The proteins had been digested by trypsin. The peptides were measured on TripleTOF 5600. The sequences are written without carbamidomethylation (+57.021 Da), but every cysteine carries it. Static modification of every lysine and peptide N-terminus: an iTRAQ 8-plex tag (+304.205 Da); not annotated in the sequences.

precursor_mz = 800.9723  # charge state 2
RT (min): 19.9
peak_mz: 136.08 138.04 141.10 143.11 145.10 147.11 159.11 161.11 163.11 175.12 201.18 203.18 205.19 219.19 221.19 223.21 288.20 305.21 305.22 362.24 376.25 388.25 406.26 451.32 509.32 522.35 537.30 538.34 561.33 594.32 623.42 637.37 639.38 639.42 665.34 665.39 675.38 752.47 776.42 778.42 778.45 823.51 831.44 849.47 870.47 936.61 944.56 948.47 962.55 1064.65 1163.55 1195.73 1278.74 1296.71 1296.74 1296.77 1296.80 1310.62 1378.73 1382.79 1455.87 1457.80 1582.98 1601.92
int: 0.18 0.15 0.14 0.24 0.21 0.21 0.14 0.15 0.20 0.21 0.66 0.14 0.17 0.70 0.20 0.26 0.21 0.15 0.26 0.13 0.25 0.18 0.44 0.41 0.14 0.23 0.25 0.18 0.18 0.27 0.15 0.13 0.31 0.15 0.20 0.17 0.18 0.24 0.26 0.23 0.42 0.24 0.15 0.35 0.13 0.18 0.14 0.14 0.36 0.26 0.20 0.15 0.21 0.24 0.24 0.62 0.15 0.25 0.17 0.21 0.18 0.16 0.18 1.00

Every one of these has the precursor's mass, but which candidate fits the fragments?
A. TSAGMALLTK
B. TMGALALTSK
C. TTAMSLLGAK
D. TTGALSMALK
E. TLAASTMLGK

B fits best.

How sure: 99%
Assignments:
451.32  y1
538.34  y2
639.38  y3
752.47  y4
823.51  y5
936.61  y6
1064.65  y8
406.26  b1
537.30  b2
594.32  b3
665.34  b4
778.45  b5
849.47  b6
962.55  b7
944.56  b7-H2O